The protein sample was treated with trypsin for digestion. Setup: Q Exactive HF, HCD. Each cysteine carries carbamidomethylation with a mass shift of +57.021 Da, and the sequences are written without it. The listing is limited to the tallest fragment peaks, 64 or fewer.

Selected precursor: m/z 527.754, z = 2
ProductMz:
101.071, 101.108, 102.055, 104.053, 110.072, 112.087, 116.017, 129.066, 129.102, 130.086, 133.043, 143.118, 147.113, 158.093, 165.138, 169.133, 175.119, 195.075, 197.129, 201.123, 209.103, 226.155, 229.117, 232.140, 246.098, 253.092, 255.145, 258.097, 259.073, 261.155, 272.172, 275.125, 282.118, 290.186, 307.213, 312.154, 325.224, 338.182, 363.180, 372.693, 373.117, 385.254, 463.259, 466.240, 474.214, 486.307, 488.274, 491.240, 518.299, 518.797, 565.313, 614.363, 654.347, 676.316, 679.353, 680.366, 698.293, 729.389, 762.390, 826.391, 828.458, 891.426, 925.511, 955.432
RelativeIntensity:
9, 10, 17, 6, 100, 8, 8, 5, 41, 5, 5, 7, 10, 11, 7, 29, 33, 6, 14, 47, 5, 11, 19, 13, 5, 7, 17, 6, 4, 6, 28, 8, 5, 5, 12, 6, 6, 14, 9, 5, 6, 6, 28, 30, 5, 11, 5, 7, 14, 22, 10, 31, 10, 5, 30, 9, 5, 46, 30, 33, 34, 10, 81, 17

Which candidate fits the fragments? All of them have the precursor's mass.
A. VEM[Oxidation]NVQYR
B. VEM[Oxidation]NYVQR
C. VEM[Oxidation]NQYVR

A fits best. Matched fragment ions of the b and y series: 8 for A, 6 for B and 6 for C.

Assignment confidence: 99%
Peak identities: 101.071 = immonium Q; 102.055 = immonium E; 104.053 = immonium M; 112.087 = immonium R-NH3; 158.093 = y1-NH3; 175.119 = y1; 201.123 = a2; 229.117 = b2; 312.154 = b3-CH4SO; 338.182 = y2; 466.240 = y3; 565.313 = y4; 679.353 = y5; 762.390 = y6-CH4SO; 826.391 = y6; 891.426 = y7-CH4SO; 955.432 = y7